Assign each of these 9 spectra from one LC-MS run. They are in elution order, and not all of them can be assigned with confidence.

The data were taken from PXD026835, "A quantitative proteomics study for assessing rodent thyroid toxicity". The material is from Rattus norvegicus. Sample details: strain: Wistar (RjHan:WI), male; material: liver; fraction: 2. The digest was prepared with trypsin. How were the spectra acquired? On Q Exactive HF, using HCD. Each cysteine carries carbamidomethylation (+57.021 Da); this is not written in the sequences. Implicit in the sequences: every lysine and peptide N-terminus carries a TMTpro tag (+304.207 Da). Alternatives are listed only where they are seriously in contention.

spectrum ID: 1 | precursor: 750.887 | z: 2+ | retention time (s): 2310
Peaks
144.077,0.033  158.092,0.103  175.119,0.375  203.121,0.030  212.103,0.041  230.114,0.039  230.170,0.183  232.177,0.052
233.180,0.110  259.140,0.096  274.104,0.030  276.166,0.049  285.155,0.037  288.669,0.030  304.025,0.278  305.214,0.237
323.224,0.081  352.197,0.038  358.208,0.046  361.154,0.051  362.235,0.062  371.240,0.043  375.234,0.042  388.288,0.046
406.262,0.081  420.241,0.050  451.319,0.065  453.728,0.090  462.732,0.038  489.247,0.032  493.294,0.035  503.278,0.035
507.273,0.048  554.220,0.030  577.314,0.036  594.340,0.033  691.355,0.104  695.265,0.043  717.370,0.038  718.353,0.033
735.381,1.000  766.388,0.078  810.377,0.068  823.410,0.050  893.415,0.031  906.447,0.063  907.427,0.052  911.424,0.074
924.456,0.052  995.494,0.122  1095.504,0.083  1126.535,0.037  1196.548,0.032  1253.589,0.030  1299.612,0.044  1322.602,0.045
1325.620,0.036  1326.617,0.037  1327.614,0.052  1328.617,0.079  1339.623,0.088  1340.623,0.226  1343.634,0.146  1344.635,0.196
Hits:
1. TSTGDGTAMVTR: 0.99
Intensity explained: 52%; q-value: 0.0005; Taxon: Rattus norvegicus
Ion assignments:
| m/z | ion |
|---|---|
| 175.119 | y1+ |
| 276.166 | y2+ |
| 375.234 | y3+ |
| 577.314 | y5+ |
| 735.381 | y7+ |
| 907.427 | y9+ |
| 1095.504 | y11+ |
| 406.262 | b1+ |
| 493.294 | b2+ |
| 594.340 | b3+ |
| 766.388 | b5+ |
| 823.410 | b6+ |
| 924.456 | b7+ |
| 995.494 | b8+ |
| 1126.535 | b9+ |
| 158.092 | y1-NH3+ |
| 259.140 | y2-NH3+ |
| 358.208 | y3-NH3+ |
| 489.247 | y4-NH3+ |
| 717.370 | y7-H2O+ |
| 718.353 | y7-NH3+ |
| 906.447 | b7-H2O+ |
| 212.103 | GTA-H2O internal |
| 230.114 | GTA internal |
| 274.104 | TGD internal |
| 361.154 | GTAM internal |
| 305.214 | whole tag |

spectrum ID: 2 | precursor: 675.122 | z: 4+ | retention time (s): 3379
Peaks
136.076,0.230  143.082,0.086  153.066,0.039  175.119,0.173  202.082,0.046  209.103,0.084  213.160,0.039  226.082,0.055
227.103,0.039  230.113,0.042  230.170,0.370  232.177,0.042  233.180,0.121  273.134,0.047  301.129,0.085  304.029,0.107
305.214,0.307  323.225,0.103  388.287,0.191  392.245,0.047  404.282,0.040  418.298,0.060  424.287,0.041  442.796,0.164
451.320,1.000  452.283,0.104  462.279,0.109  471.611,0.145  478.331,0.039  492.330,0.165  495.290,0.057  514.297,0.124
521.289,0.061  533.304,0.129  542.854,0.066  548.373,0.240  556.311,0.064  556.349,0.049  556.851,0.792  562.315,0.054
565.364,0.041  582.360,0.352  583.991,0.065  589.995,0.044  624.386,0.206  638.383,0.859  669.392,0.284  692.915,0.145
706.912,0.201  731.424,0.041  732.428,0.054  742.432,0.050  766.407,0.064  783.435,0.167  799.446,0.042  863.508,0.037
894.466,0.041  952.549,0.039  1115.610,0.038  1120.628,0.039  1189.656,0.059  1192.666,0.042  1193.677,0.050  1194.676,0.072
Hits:
1. FKVEYHAGGSTQNSMK picked at isotope +1: 0.99
Intensity explained: 65%; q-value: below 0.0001; Taxon: Rattus norvegicus
Ion assignments:
| m/z | ion |
|---|---|
| 451.320 | y1+ |
| 582.360 | y2+ |
| 669.392 | y3+ |
| 783.435 | y4+ |
| 452.283 | b1+ |
| 442.796 | b2++ |
| 492.330 | b3++ |
| 556.851 | b4++ |
| 638.383 | b5++ |
| 706.912 | b6++ |
| 471.611 | b6+++ |
| 742.432 | b7++ |
| 495.290 | b7+++ |
| 514.297 | b8+++ |
| 799.446 | b9++ |
| 533.304 | b9+++ |
| 562.315 | b10+++ |
| 766.407 | y4-NH3+ |
| 894.466 | y5-NH3+ |
| 424.287 | a1+ |
| 202.082 | NS internal |
| 209.103 | HA internal |
| 230.113 | TQ internal |
| 273.134 | YH-CO internal |
| 301.129 | YH internal |
| 136.076 | Y immonium |
| 305.214 | whole tag |

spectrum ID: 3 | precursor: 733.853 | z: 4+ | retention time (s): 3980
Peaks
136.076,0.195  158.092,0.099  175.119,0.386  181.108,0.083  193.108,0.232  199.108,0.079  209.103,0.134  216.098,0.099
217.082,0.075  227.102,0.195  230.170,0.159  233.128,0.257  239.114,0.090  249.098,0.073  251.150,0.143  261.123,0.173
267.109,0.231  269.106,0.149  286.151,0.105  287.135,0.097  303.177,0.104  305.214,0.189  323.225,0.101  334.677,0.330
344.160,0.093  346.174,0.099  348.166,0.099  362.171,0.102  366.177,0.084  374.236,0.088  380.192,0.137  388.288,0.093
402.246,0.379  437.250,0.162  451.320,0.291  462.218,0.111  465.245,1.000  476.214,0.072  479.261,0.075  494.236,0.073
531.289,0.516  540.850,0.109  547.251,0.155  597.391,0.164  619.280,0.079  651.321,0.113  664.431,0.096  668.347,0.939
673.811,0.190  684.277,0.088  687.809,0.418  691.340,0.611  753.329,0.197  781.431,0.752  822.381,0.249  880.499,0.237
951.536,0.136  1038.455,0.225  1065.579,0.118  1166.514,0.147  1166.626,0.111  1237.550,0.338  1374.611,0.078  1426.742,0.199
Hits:
1. CPEMTDQAHMPYTNAVIHEVQR picked at isotope +1: 0.99
Intensity explained: 85%; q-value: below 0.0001
Ion assignments:
| m/z | ion |
|---|---|
| 175.119 | y1+ |
| 303.177 | y2+ |
| 402.246 | y3+ |
| 531.289 | y4+ |
| 668.347 | y5+ |
| 334.677 | y5++ |
| 781.431 | y6+ |
| 880.499 | y7+ |
| 951.536 | y8+ |
| 1065.579 | y9+ |
| 1166.626 | y10+ |
| 1426.742 | y12+ |
| 465.245 | b1+ |
| 691.340 | b3+ |
| 822.381 | b4+ |
| 1038.455 | b6+ |
| 1166.514 | b7+ |
| 1237.550 | b8+ |
| 1374.611 | b9+ |
| 687.809 | b9++ |
| 753.329 | b10++ |
| 158.092 | y1-NH3+ |
| 286.151 | y2-NH3+ |
| 651.321 | y5-NH3+ |
| 437.250 | a1+ |
| 181.108 | AH-CO internal |
| 199.108 | PE-CO internal |
| 209.103 | AH internal |
| 216.098 | TN internal |
| 217.082 | TD internal |
| 227.102 | PE internal |
| 233.128 | PY-CO internal |
| 239.114 | HE-CO internal |
| 249.098 | HE-H2O internal |
| 251.150 | IH internal |
| 261.123 | PY internal |
| 267.109 | HE internal |
| 269.106 | HM internal |
| 287.135 | TNA internal |
| 344.160 | PYT-H2O internal |
| 348.166 | HEV-H2O internal |
| 362.171 | PYT internal |
| 366.177 | HEV internal |
| 380.192 | IHE internal |
| 476.214 | PYTN internal |
| 479.261 | VIHE internal |
| 494.236 | HEVQ internal |
| 547.251 | PYTNA internal |
| 136.076 | Y immonium |
| 305.214 | whole tag |

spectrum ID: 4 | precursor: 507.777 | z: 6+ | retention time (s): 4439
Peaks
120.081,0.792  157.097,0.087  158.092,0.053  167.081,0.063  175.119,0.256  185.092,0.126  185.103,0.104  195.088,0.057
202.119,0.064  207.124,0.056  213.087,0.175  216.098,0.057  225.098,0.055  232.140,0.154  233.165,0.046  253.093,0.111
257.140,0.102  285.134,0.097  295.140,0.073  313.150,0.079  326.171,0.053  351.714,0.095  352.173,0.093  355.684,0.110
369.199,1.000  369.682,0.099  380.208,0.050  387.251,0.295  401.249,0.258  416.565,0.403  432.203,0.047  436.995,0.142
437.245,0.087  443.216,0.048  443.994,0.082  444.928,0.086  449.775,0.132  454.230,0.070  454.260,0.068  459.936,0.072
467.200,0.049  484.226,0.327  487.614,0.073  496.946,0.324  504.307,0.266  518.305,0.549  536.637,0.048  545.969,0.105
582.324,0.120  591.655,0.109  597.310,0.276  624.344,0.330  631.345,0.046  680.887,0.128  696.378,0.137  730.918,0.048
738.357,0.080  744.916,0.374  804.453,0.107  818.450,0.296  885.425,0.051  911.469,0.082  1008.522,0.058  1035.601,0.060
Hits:
1. SRPGVPHPDIQFHFLPSQVIDHGR picked at isotope +1: 0.99
Intensity explained: 80%; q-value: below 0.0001
Ion assignments:
| m/z | ion |
|---|---|
| 175.119 | y1+ |
| 232.140 | y2+ |
| 369.199 | y3+ |
| 185.103 | y3++ |
| 484.226 | y4+ |
| 597.310 | y5+ |
| 696.378 | y6+ |
| 911.469 | y8+ |
| 1008.522 | y9+ |
| 351.714 | b4++ |
| 401.249 | b5++ |
| 449.775 | b6++ |
| 1035.601 | b7+ |
| 518.305 | b7++ |
| 624.344 | b9++ |
| 416.565 | b9+++ |
| 680.887 | b10++ |
| 454.260 | b10+++ |
| 744.916 | b11++ |
| 496.946 | b11+++ |
| 818.450 | b12++ |
| 545.969 | b12+++ |
| 591.655 | b13+++ |
| 158.092 | y1-NH3+ |
| 352.173 | y3-NH3+ |
| 467.200 | y4-NH3+ |
| 157.097 | GV internal |
| 167.081 | PS-H2O internal |
| 185.092 | PS internal |
| 195.088 | HG internal |
| 213.087 | PD internal |
| 216.098 | SQ internal |
| 225.098 | DH-CO internal |
| 253.093 | DH internal |
| 257.140 | FH-CO internal |
| 285.134 | FH internal |
| 295.140 | PSQ-H2O internal |
| 313.150 | PSQ internal |
| 326.171 | PDI internal |
| 432.203 | FHF internal |
| 454.230 | PDIQ internal |
| 738.357 | PDIQFH internal |
| 120.081 | F immonium |

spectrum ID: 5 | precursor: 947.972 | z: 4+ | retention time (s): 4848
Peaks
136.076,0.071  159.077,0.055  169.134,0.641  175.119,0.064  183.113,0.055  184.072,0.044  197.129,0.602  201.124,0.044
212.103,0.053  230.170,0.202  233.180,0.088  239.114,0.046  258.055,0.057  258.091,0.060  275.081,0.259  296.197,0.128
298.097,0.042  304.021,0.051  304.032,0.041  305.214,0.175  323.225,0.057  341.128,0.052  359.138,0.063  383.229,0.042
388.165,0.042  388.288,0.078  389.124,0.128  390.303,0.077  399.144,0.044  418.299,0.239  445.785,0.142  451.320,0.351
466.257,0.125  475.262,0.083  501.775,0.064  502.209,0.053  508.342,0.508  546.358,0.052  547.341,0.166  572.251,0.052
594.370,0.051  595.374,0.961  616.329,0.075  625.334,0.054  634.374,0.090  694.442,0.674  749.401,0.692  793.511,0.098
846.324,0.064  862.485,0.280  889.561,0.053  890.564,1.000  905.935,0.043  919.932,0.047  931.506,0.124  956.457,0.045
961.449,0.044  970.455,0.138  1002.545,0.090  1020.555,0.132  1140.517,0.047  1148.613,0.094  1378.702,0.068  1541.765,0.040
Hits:
1. LESDISAQTEYCHTPCTVNCNIPVVSGK picked at isotope +1: 0.98
Intensity explained: 86%; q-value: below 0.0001; Taxon: Rattus norvegicus
Ion assignments:
| m/z | ion |
|---|---|
| 451.320 | y1+ |
| 508.342 | y2+ |
| 595.374 | y3+ |
| 694.442 | y4+ |
| 793.511 | y5+ |
| 890.564 | y6+ |
| 445.785 | y6++ |
| 418.299 | b1+ |
| 547.341 | b2+ |
| 634.374 | b3+ |
| 749.401 | b4+ |
| 862.485 | b5+ |
| 1020.555 | b7+ |
| 1148.613 | b8+ |
| 1378.702 | b10+ |
| 1541.765 | b11+ |
| 919.932 | b13++ |
| 970.455 | b14++ |
| 931.506 | b6-H2O+ |
| 1002.545 | b7-H2O+ |
| 961.449 | b14-H2O++ |
| 1140.517 | b17-H2O++ |
| 390.303 | a1+ |
| 159.077 | SA internal |
| 169.134 | PV-CO internal |
| 183.113 | IS-H2O internal |
| 197.129 | PV internal |
| 201.124 | IS internal |
| 239.114 | HT internal |
| 258.091 | PC internal |
| 275.081 | NC internal |
| 296.197 | PVV internal |
| 298.097 | CH internal |
| 341.128 | TPC-H2O internal |
| 359.138 | TPC internal |
| 383.229 | PVVS internal |
| 388.165 | CNI internal |
| 389.124 | NCN internal |
| 399.144 | CHT internal |
| 502.209 | NCNI internal |
| 572.251 | PCTVN internal |
| 136.076 | Y immonium |
| 305.214 | whole tag |

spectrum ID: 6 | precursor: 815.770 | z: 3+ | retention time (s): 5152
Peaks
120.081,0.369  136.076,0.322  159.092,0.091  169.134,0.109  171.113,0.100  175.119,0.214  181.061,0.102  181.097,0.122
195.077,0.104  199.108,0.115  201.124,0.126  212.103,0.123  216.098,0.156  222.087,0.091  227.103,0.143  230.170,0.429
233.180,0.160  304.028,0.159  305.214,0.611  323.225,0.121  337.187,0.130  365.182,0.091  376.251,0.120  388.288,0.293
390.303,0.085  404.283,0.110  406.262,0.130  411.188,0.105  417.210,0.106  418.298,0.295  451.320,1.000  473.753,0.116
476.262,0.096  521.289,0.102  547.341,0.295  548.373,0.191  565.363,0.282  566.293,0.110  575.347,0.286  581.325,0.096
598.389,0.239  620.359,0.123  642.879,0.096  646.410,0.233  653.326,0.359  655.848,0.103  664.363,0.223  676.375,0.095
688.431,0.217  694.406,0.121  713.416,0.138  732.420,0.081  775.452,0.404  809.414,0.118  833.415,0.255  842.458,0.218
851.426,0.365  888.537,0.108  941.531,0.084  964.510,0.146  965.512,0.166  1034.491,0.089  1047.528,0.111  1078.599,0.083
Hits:
1. TCSPTILSQASADLENK picked at isotope +2: 0.65
2. TCSPTILSQ(deam)ASADLENK picked at isotope +1: 0.25
Deamidation and a 13C precursor both add about 1 Da.
Taxon: Rattus norvegicus
Ion assignments (first sequence):
| m/z | ion |
|---|---|
| 451.320 | y1+ |
| 565.363 | y2+ |
| 694.406 | y3+ |
| 406.262 | b1+ |
| 566.293 | b2+ |
| 653.326 | b3+ |
| 851.426 | b5+ |
| 964.510 | b6+ |
| 833.415 | b5-H2O+ |
| 305.214 | whole tag |
| 965.512 | b6+ isotope |
Apparently also in the isolation window: LEVELGNM(ox)QGLVEDFK, charge 3, m/z 815.78; its peaks: b2+ 547.341, y2+ 598.389, b3+ 646.410, y3+ 713.416, b4+ 775.452, y4+ 842.458, b5+ 888.537, y5+ 941.531

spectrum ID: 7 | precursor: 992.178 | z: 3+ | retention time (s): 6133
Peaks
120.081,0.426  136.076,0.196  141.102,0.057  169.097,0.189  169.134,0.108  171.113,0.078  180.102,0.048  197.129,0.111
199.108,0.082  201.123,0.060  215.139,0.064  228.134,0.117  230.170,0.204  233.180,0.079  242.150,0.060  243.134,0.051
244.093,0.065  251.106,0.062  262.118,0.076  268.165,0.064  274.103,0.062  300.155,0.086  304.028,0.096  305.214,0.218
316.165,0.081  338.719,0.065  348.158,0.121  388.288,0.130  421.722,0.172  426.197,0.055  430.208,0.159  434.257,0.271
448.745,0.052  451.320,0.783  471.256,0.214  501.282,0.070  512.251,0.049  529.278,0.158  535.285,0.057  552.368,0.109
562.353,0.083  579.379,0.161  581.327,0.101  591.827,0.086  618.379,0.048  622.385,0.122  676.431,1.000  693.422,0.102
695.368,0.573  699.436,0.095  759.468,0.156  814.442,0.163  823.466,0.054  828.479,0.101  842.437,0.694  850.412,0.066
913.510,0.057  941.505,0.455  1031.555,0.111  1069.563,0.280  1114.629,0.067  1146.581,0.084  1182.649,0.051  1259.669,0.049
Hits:
1. EFNFVQLSDAYSTGSSLM(ox)PQK picked at isotope +1: 0.99
Intensity explained: 63%; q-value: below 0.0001; Taxon: Rattus norvegicus
Ion assignments:
| m/z | ion |
|---|---|
| 451.320 | y1+ |
| 579.379 | y2+ |
| 676.431 | y3+ |
| 338.719 | y3++ |
| 823.466 | y4+ |
| 434.257 | b1+ |
| 581.327 | b2+ |
| 695.368 | b3+ |
| 842.437 | b4+ |
| 941.505 | b5+ |
| 1069.563 | b6+ |
| 1182.649 | b7+ |
| 562.353 | y2-NH3+ |
| 759.468 | y4-CH4SO+ |
| 814.442 | a4+ |
| 913.510 | a5+ |
| 201.123 | LS internal |
| 228.134 | VQ internal |
| 242.150 | QL internal |
| 262.118 | FN internal |
| 274.103 | SDA internal |
| 348.158 | SLM(ox) internal |
| 120.081 | F immonium |
| 136.076 | Y immonium |
| 305.214 | whole tag |

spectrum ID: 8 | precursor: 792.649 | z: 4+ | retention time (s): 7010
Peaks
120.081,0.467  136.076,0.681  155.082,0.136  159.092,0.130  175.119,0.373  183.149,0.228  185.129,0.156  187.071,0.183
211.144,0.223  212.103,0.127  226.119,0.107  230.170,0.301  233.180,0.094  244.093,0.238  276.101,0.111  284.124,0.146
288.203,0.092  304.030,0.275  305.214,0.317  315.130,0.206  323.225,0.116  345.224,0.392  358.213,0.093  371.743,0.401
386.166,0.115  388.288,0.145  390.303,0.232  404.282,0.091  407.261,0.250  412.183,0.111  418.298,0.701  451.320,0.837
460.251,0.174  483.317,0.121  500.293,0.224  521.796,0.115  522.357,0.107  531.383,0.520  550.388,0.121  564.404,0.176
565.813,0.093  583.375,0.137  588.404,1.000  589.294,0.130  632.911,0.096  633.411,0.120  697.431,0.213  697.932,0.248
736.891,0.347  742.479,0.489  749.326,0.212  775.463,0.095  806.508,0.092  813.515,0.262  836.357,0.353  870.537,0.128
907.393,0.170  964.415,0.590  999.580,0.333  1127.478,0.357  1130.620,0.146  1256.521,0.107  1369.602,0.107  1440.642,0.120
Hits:
1. ILGPGAGEMVNEAALALEYGASCEDVAR: 0.99
Intensity explained: 60%; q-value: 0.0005; Taxon: Rattus norvegicus
Ion assignments:
| m/z | ion |
|---|---|
| 175.119 | y1+ |
| 345.224 | y3+ |
| 460.251 | y4+ |
| 589.294 | y5+ |
| 749.326 | y6+ |
| 836.357 | y7+ |
| 907.393 | y8+ |
| 964.415 | y9+ |
| 1127.478 | y10+ |
| 1256.521 | y11+ |
| 1369.602 | y12+ |
| 1440.642 | y13+ |
| 418.298 | b1+ |
| 531.383 | b2+ |
| 588.404 | b3+ |
| 742.479 | b5+ |
| 813.515 | b6+ |
| 870.537 | b7+ |
| 999.580 | b8+ |
| 1130.620 | b9+ |
| 390.303 | a1+ |
| 155.082 | GP internal |
| 185.129 | AL internal |
| 187.071 | GE internal |
| 212.103 | GPG internal |
| 226.119 | PGA internal |
| 244.093 | NE internal |
| 315.130 | NEA internal |
| 386.166 | NEAA internal |
| 412.183 | PGAGE internal |
| 136.076 | Y immonium |
| 305.214 | whole tag |

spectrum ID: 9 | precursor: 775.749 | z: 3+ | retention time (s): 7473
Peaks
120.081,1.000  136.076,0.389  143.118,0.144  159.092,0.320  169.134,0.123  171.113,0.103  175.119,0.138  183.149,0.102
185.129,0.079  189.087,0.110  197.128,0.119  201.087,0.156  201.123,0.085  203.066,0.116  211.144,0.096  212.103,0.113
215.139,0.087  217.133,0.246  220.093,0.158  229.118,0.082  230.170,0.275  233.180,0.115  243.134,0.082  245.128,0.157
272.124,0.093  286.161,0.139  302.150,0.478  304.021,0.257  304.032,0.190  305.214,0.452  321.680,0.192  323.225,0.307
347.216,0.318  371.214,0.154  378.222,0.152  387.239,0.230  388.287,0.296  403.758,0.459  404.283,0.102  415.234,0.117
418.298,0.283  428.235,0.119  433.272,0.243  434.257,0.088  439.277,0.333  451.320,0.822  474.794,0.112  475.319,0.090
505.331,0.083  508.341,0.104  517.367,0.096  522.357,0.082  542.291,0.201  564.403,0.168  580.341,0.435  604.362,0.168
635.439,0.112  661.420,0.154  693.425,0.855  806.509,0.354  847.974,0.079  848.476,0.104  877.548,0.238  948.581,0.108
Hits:
1. QFLLAAEAVDDIPFGITSN: 0.90
Intensity explained: 34%; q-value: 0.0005; Taxon: Rattus norvegicus
Ion assignments:
| m/z | ion |
|---|---|
| 220.093 | y2+ |
| 433.272 | b1+ |
| 580.341 | b2+ |
| 693.425 | b3+ |
| 806.509 | b4+ |
| 877.548 | b5+ |
| 948.581 | b6+ |
| 203.066 | y2-NH3+ |
| 272.124 | AAE internal |
| 302.150 | PFG internal |
| 415.234 | IPFG internal |
| 120.081 | F immonium |
| 305.214 | whole tag |